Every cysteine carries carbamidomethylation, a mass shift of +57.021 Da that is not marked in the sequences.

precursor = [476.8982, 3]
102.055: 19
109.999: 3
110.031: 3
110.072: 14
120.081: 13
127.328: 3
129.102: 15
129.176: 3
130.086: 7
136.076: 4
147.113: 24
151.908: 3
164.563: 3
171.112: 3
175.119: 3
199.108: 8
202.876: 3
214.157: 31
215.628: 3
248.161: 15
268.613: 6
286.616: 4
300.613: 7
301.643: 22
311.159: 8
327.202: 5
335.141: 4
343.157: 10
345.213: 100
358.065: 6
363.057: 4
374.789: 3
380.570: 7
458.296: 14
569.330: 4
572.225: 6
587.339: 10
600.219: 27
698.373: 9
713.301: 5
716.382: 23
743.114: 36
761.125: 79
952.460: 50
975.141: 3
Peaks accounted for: 147.11 (y1 +K); 248.16 (y2 +T); 345.21 (y3 +P); 458.30 (y4 +I); 587.34 (y5 +E); 716.38 (y6 +E); 600.22 (b5); 300.61 (b5++); 713.30 (b6 +L); 129.10 (y1-H2O); 130.09 (y1-NH3); 327.20 (y3-H2O); 569.33 (y5-H2O); 698.37 (y6-H2O); 572.23 (a5); 171.11 (int(PT-CO)); 199.11 (int(PT)); 102.06 (imm. E); 110.07 (imm. H)
Peptide: M[+15.9949]SHNNLEEIPTK
How sure: 99%
PTMs: oxidation on M1
Precursor error: +0.9 ppm
Matched intensity: 50%
Cleavages seen: 7 of 11
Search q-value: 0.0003
Precursor neutral mass: 1427.673 Da

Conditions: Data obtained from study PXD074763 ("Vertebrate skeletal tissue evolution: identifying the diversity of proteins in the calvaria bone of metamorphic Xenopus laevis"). The sample was taken from Xenopus laevis. The sample: material: calvaria bone (frontoparietal); time: stage NF60 (metamorphic tadpole). The protease here was trypsin. Instrument = Q Exactive HF-X. Fragment peaks have been charge-reduced to 1+ wherever their charge could be determined.